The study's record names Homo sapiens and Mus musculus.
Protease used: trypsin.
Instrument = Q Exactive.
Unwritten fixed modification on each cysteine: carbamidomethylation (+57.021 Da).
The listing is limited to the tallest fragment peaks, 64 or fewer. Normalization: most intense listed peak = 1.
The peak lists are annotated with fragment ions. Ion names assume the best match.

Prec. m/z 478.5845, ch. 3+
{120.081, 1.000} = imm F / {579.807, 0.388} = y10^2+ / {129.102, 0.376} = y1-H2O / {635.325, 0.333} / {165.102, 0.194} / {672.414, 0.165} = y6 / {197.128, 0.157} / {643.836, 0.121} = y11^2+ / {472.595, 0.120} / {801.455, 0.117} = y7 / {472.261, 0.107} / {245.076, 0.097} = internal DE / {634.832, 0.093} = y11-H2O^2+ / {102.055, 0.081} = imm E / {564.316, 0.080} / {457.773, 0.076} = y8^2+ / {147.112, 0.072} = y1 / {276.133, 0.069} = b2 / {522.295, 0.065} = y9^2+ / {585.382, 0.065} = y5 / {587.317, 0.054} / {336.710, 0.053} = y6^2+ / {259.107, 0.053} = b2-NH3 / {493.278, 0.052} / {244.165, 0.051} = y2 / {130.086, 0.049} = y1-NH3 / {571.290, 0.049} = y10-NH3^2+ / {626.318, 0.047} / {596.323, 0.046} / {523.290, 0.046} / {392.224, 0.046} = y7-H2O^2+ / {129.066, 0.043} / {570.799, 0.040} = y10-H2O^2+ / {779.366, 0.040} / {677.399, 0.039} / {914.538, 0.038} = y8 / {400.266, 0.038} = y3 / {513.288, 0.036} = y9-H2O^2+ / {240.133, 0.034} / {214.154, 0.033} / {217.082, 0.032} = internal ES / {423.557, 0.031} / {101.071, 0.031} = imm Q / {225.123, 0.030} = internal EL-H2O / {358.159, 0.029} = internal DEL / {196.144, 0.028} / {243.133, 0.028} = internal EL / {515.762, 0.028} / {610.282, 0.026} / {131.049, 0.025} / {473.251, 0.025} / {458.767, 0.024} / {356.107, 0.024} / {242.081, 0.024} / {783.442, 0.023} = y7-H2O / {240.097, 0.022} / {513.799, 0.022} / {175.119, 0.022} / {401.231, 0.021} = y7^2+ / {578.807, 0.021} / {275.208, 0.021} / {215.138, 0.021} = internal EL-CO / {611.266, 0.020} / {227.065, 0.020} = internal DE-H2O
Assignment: FQDELESGKRPK
Estimated probability: 99%
Mods: none
Elemental formula: C62H100N18O21
Precursor mass error: +0.4 ppm
Share of listed intensity explained: 66%
Precursor neutral mass: 1432.732 Da